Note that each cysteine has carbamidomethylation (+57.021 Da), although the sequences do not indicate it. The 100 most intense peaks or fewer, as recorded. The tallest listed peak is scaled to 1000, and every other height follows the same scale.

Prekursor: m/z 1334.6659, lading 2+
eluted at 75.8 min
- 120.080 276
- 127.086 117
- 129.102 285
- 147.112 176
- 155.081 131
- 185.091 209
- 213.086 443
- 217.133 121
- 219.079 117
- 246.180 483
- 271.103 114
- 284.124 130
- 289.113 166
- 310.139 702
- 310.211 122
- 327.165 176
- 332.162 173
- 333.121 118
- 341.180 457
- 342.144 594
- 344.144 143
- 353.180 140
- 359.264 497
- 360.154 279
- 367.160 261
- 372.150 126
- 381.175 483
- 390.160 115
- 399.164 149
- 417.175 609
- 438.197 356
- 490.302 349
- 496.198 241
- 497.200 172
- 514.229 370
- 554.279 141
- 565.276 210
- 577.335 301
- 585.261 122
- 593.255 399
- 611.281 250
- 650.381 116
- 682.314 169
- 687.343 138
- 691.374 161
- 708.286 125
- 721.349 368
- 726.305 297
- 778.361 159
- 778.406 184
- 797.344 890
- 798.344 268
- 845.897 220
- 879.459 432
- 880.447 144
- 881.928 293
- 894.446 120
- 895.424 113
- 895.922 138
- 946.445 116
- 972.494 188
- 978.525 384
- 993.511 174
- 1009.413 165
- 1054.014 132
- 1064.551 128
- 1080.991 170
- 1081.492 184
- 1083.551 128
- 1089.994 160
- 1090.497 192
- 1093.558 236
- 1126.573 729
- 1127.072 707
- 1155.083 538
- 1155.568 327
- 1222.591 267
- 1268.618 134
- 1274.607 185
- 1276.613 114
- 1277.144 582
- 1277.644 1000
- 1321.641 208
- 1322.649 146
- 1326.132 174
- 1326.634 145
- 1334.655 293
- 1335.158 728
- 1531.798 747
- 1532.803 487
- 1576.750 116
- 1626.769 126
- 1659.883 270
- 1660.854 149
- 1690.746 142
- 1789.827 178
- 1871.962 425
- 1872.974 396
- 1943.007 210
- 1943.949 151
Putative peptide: DPFGPPDAPDKPIVEDVTSNSMLVK
Posterior probability: 0.99
Molecular formula: C118H186N28O40S
Protein's organism: Homo sapiens
Order not fixed by the main ion series: P9-D10, P12-V14
Labelled peaks: y1 at 147.112, y2 at 246.180, y3 at 359.264, y4 at 490.302, y5 at 577.335, y6 at 691.374, y7 at 778.406, y8 at 879.459, y9 at 978.525, y10 at 1093.558, y11 at 1222.591, y14 at 1531.798, y15 at 1659.883, y17 at 1871.962, y18 at 1943.007, y21++ at 1126.573, y22++ at 1155.083, y24++ at 1277.144, b2 at 213.086, b3 at 360.154, b4 at 417.175, b5 at 514.229, b6 at 611.281, b7 at 726.305, b8 at 797.344, b10 at 1009.413, b16++ at 845.897, b17++ at 895.424, y1-H2O at 129.102, y24-NH3++ at 1268.618, b3-H2O at 342.144, b4-H2O at 399.164, a2 at 185.091, a3 at 332.162, prec-NH3++ at 1326.132, prec++ at 1334.655, int(GP-CO) at 127.086, int(GP) at 155.081, int(SM) at 219.079, int(SNS-H2O) at 271.103, int(PDA) at 284.124, int(SNS) at 289.113, int(PPD) at 310.139, int(PIV) at 310.211, int(NSM) at 333.121, int(PDK) at 341.180, int(VED) at 344.144, int(GPPD) at 367.160, int(PPDA) at 381.175, int(TSNS) at 390.160, int(PDAPD) at 496.198, int(PIVED) at 554.279, int(PPDAPD) at 593.255, int(PDKPIV) at 650.381, immonium F at 120.080, b8 13C at 798.344, b17++ 13C at 895.922, y21++ 13C at 1127.072, y24++ 13C at 1277.644, prec-NH3++ 13C at 1326.634, prec++ 13C at 1335.158, y14 13C at 1532.803, y17 13C at 1872.974

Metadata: The analysed material came from Homo sapiens. The sample: clinical group: histologically normal; time: adult; material: heart; extract: SDS-PAGE gel protein fractionation; method: gel fractionation, LTQ Orbitrap Elite; fraction: 03. Peptides were generated by digestion with trypsin. Dissociation method: HCD.